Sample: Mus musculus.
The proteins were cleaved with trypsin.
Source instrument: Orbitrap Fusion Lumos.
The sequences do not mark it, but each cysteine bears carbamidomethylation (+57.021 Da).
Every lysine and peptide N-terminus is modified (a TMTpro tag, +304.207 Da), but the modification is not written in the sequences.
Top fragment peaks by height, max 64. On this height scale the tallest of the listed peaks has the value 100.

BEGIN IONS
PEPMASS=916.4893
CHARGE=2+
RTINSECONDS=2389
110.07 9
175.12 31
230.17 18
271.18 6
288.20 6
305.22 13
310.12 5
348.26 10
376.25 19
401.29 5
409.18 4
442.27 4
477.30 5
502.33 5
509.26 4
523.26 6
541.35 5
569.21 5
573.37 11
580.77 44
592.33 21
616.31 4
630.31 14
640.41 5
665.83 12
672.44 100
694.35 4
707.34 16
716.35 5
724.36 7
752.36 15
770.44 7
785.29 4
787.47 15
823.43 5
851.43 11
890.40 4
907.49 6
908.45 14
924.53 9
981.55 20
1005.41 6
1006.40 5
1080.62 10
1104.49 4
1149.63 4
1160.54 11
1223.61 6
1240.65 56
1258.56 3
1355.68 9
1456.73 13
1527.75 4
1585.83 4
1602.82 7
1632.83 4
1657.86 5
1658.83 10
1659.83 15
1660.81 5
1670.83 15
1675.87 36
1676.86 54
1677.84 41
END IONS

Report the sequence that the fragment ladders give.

The precursor, m/z 916.4893 with charge state 2+, has neutral mass 1830.964 Da.

The y ions, taken from the C-terminus, build up from water plus a proton (19.018):
y1 175.12: +156.10 = R
y2 288.20: +113.08 = L/I
y3 401.29: +113.09 = L/I
y4 502.33: +101.04 = T
y5 573.37: +71.04 = A
y6 672.44: +99.07 = V
y7 787.47: +115.03 = D
y8 924.53: +137.06 = H
y9 981.55: +57.02 = G
y10 1080.62: +99.07 = V
y11 1240.65: +160.03 = C(+57.02)
y12 1355.68: +115.03 = D
y13 1456.73: +101.05 = T
Taking the last y ion from MH+ leaves 375.24 = A with the terminal +304.21

b ions read from the N-terminal end; the starting point is a proton (1.007):
b1 376.25: +375.24 = A with the terminal +304.21
b2 477.30: +101.05 = T
b3 592.33: +115.03 = D
b4 752.36: +160.03 = C(+57.02)
b5 851.43: +99.07 = V
b6 908.45: +57.02 = G
b8 1160.54: +252.09 = maybe D + H; order not shown
b(n) 1657.86: +497.32 = an unread stretch
Step from the final b ion to the whole peptide (MH+ - H2O): 156.10 = R

We match the spectrum to ATDCVGHDVATLLR, calculated mass 1830.958 Da. Telling L from I takes more than these masses.

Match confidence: secure, 99%
Annotation: y(1) 175.12, y(2) 288.20, y(3) 401.29, y(4) 502.33, y(5) 573.37, y(6) 672.44, y(7) 787.47, y(8) 924.53, y(9) 981.55, y(10) 1080.62, y(11) 1240.65, y(12) 1355.68, y(13) 1456.73, b(1) 376.25, b(2) 477.30, b(3) 592.33, b(4) 752.36, b(5) 851.43, b(6) 908.45, b(7)²⁺ 523.26, b(8) 1160.54, b(8)²⁺ 580.77, b(9)²⁺ 630.31, b(10)²⁺ 665.83, b(11)²⁺ 716.35, b(13) 1657.86, y(2)-NH3 271.18, y(7)-NH3 770.44, b(11)-H2O²⁺ 707.34, a(1) 348.26, a(5) 823.43, precursor-H2O²⁺ 907.49, int(GHD) 310.12, int(VGHD) 409.18, imm. H 110.07, cleaved tag 305.22